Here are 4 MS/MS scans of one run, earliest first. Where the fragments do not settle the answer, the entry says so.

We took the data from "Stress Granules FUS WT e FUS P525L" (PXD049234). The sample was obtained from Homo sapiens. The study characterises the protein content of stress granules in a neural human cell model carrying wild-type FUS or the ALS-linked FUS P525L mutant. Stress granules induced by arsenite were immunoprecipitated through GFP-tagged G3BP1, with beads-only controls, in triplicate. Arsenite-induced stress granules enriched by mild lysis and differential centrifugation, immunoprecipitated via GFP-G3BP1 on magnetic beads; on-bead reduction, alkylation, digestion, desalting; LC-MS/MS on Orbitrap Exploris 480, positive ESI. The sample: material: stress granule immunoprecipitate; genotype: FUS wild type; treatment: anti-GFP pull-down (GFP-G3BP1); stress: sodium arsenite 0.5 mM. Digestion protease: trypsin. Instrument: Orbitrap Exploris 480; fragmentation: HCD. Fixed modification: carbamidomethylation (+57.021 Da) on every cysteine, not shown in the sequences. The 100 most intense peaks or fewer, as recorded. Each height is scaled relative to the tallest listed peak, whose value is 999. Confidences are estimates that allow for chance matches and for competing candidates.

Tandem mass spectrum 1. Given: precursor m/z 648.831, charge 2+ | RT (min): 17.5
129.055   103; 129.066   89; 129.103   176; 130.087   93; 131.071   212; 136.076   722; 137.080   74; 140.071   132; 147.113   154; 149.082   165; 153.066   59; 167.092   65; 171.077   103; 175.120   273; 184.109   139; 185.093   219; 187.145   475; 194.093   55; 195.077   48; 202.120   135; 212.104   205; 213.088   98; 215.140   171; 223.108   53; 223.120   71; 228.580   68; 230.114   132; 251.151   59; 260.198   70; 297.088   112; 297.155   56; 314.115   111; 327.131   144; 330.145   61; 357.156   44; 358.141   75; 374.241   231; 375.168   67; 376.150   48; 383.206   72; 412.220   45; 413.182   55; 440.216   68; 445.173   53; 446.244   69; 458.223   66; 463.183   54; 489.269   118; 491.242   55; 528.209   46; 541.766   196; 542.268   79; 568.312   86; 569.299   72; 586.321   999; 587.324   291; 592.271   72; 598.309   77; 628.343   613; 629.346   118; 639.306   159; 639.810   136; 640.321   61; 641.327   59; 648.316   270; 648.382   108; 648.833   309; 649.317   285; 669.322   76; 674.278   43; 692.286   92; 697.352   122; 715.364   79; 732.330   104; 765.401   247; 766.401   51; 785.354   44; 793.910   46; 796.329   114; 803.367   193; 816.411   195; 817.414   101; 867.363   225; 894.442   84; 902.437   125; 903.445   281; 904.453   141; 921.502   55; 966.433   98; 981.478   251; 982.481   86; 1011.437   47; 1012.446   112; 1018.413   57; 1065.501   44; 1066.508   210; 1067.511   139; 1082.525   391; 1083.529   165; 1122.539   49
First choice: TLTSEHPQLDR, probability 99%
Molecular formula: C54H89N17O20
Ions assigned:
628.34,y5+
187.15,a2+
1082.53,y9+
648.83,p++
175.12,y1+
981.48,y8+
765.40,y6+
541.77,y9++
215.14,b2+
1083.53,y9+ isotope
629.35,y5+ isotope
982.48,y8+ isotope
894.44,b8+
542.27,y9++ isotope
598.31,y10++
669.32,b6+
383.21,y6++
640.32,p-NH3++
641.33,a6+
491.24,y8++
766.40,y6+ isotope
1122.54,b10+
1065.50,y9-NH3+

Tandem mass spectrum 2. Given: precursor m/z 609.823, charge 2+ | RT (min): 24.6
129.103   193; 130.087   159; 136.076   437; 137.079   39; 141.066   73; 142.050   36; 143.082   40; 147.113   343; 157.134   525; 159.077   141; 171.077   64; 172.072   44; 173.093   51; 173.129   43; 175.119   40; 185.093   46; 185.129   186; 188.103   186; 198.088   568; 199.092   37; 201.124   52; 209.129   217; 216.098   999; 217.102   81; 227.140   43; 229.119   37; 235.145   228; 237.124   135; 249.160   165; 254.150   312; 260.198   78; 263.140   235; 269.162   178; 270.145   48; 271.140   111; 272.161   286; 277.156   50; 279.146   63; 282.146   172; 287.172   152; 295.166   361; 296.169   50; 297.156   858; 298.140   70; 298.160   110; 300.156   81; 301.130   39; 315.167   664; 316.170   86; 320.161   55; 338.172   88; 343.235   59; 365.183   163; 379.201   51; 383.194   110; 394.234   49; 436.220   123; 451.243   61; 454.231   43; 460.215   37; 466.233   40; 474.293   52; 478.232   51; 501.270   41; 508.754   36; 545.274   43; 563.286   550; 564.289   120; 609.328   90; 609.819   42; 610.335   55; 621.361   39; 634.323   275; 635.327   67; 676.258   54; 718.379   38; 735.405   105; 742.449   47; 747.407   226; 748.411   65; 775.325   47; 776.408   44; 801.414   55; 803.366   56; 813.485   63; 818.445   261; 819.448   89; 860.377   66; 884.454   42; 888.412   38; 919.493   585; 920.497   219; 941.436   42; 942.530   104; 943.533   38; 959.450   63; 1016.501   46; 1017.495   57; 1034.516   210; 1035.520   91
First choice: EVKCVEDVLK, probability 60%; another sequence or form, probability 40%
Ions assigned:
147.11,y1+
129.10,y1-H2O+
130.09,y1-NH3+
260.20,y2+
860.38,b7+
959.45,b8+
474.29,y4+
201.12,a2+
941.44,b8-H2O+
229.12,b2+

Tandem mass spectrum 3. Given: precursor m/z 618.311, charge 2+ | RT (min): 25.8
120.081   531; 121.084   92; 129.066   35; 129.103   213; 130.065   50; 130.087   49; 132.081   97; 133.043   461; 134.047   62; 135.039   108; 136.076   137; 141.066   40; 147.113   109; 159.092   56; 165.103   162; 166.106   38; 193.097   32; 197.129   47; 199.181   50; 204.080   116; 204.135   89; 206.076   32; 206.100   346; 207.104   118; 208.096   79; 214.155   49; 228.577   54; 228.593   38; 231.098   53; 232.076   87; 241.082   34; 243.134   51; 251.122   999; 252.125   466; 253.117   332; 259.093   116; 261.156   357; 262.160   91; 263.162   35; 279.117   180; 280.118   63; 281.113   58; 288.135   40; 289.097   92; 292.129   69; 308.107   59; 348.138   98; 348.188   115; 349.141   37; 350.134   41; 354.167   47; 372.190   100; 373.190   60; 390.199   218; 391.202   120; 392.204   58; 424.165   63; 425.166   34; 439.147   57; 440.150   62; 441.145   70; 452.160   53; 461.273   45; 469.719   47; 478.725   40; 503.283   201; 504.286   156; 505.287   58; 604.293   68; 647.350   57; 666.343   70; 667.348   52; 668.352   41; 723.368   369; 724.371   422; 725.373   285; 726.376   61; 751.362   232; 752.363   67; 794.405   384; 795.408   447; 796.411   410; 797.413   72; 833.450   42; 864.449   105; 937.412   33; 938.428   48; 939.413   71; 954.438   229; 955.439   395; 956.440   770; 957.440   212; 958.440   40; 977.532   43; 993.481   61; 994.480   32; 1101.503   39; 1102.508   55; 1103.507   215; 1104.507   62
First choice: EELIFAQEEK, probability 90%
Molecular formula: C55H86N12O20
Ions assigned:
120.08,immonium F
751.36,y6+
129.10,y1-H2O+
259.09,b2+
147.11,y1+
864.45,y7+
121.08,immonium F isotope
604.29,y5+
752.36,y6+ isotope
231.10,a2+
130.09,y1-NH3+
354.17,b3-H2O+
977.53,y8+
241.08,b2-H2O+

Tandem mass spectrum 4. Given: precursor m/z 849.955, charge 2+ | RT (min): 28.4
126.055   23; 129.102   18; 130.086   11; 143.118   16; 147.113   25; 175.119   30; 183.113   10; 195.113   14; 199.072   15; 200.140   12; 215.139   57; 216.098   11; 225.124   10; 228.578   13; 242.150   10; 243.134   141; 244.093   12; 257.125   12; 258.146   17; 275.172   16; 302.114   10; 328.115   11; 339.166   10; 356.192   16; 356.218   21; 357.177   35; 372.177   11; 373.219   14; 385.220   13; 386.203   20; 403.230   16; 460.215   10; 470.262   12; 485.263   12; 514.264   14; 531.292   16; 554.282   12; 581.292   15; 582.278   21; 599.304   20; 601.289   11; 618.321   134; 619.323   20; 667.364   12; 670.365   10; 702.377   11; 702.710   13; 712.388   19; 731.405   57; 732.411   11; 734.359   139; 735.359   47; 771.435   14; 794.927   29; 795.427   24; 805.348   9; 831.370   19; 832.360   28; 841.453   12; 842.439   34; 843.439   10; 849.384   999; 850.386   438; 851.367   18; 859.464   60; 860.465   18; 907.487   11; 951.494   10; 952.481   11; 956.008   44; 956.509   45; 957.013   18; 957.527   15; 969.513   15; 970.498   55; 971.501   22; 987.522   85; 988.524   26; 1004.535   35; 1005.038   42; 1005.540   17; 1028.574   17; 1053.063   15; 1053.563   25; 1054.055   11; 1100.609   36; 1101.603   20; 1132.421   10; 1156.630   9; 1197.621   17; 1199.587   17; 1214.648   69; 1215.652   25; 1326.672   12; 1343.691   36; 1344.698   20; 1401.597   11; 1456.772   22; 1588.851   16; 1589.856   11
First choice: LELENLQQISQQQK, probability 99%
Molecular formula: C72H123N21O26
Ions assigned:
243.13,b2+
618.32,y5+
987.52,y8+
1214.65,y10+
859.46,y7+
731.41,y6+
215.14,a2+
970.50,y8-NH3+
1343.69,y11+
1100.61,y9+
357.18,LEN internal
842.44,y7-NH3+
988.52,y8+ isotope
1215.65,y10+ isotope
147.11,y1+
1456.77,y12+
971.50,y8-NH3+ isotope
356.22,b3+
582.28,b5-NH3+
619.32,y5+ isotope
599.30,b5+
1344.70,y11+ isotope
386.20,y3-NH3+
1101.60,y9+ isotope
712.39,b6+
129.10,y1-H2O+
860.47,y7+ isotope
258.15,y2-NH3+
1197.62,y10-NH3+
531.29,y4+
275.17,y2+
356.19,NLQ internal
403.23,y3+
969.51,y8-H2O+
581.29,b5-H2O+
514.26,y4-NH3+
385.22,y3-H2O+
257.13,QQ internal
1326.67,y11-NH3+
470.26,LENL internal
485.26,b4+
244.09,EN internal
732.41,y6+ isotope
601.29,y5-NH3+
216.10,SQ internal
372.18,ELE internal
130.09,y1-NH3+
339.17,LEN-H2O internal
225.12,b2-H2O+
843.44,y7-NH3+ isotope
242.15,LQ internal